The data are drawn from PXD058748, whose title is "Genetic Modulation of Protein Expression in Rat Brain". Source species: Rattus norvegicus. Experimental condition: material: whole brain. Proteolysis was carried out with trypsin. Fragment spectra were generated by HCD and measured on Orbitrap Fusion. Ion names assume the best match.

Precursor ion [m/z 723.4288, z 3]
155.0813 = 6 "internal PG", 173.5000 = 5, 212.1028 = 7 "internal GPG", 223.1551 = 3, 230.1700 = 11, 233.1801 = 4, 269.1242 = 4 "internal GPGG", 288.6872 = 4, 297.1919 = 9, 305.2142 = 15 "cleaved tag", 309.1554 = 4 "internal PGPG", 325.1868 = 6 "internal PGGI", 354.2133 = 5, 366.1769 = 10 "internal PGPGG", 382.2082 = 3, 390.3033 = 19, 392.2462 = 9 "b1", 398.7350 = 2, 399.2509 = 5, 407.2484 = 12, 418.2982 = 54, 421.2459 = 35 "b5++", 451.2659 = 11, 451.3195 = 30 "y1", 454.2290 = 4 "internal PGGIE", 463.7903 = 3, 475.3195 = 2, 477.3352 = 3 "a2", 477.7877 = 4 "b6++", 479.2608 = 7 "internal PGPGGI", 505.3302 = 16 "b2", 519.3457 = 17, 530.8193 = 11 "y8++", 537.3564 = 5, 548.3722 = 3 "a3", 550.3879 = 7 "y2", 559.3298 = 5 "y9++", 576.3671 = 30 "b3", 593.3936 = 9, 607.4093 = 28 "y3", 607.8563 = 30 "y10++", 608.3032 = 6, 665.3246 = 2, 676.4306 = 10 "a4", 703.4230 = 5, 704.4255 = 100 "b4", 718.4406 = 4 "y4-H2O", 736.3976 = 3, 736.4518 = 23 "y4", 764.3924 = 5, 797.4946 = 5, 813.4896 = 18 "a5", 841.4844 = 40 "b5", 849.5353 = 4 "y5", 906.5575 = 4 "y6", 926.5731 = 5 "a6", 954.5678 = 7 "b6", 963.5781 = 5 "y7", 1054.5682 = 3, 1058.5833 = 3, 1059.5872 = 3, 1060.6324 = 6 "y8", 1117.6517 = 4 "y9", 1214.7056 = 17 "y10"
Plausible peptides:
1. (tmtpro)-SLAQHIPGPGGIEGVK(tmtpro) (0.99)
Elemental formula: C85[13C]14H164N22[15N]4O27 | Calculated monoisotopic mass: 2167.2610 Da | Share of listed intensity explained: 71% | Bond coverage: 15 of 15 | Source protein: Syntaxin-binding protein 5 (Stxbp5, Q9WU70) | Residues: 1077-1092 | Organism: Rattus norvegicus | Measured neutral mass: 2167.265 Da | Residues the ladder does not order: none